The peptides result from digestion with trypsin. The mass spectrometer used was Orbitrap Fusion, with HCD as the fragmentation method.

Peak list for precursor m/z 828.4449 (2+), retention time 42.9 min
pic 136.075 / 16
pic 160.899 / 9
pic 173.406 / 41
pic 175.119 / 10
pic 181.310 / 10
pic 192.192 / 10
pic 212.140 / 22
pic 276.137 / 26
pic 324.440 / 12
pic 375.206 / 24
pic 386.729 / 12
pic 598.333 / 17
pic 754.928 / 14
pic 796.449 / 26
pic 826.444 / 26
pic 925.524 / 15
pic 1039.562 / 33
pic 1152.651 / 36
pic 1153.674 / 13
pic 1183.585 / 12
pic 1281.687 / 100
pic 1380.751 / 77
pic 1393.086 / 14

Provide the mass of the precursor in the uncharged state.
Result 1654.875 Da; calc: (m/z − 1.00728) × 2.

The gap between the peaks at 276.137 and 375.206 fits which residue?
A gap of 99.069 fits valine (V), residue mass 99.068.

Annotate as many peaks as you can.
1281.687 = y10, 1380.751 = y11, 1152.651 = y9, 1039.562 = y8, 276.137 = b2, 796.449 = precursor-CH4SO 2+, 826.444 = y6, 375.206 = b3, 212.140 = b2-CH4SO, 598.333 = y4, 136.075 = imm. Y, 925.524 = y7, 754.928 = y12 2+, 175.119 = y1

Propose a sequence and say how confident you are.
M[Oxidation]KVELNVLDFLYR
Est. probability: 99%

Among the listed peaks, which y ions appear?
y1, y4, y6, y7, y8, y9, y10, y11 and y12.

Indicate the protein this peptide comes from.
Long-chain-fatty-acid--CoA ligase (FEAC_01680, A0A0D8FYC7), residues 1 to 13.